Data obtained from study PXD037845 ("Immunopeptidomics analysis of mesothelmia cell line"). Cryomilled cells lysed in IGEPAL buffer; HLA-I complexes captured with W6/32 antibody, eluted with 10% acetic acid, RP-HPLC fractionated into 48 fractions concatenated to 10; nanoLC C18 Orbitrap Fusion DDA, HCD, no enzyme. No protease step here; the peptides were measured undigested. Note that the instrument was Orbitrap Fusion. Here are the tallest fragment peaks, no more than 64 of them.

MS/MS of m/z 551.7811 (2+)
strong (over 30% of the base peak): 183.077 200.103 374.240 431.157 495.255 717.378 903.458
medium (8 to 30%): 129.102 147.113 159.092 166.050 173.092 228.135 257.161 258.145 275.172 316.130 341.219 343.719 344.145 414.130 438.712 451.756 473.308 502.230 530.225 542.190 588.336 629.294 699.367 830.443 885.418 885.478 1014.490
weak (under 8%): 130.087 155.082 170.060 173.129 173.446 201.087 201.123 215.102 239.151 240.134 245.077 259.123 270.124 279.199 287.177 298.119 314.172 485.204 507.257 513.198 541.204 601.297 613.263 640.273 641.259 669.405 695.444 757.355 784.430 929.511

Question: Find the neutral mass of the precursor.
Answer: 1101.548 Da, which is the difference m/z − 1.00728 multiplied by 2.

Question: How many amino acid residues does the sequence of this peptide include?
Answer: It contains 9 residues.

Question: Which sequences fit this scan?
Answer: AQWEDVVQK
Conf.: 0.99

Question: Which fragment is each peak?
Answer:
| m/z | ion |
|---|---|
| 147.11 | y1 |
| 275.17 | y2 |
| 374.24 | y3 |
| 473.31 | y4 |
| 588.34 | y5 |
| 717.38 | y6 |
| 903.46 | y7 |
| 200.10 | b2 |
| 129.10 | y1-H2O |
| 130.09 | y1-NH3 |
| 257.16 | y2-H2O |
| 258.15 | y2-NH3 |
| 699.37 | y6-H2O |
| 1014.49 | y8-NH3 |
| 507.26 | y8-H2O++ |
| 183.08 | b2-NH3 |
| 215.10 | internal-DV |
| 228.14 | internal-VQ |
| 245.08 | internal-ED |
| 298.12 | internal-WE-H2O |
| 314.17 | internal-DVV |
| 316.13 | internal-WE |
| 344.15 | internal-EDV |
| 431.16 | internal-WED |
| 530.23 | internal-WEDV |
| 159.09 | W immonium |

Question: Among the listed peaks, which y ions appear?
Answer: y1, y2, y3, y4, y5, y6 and y7.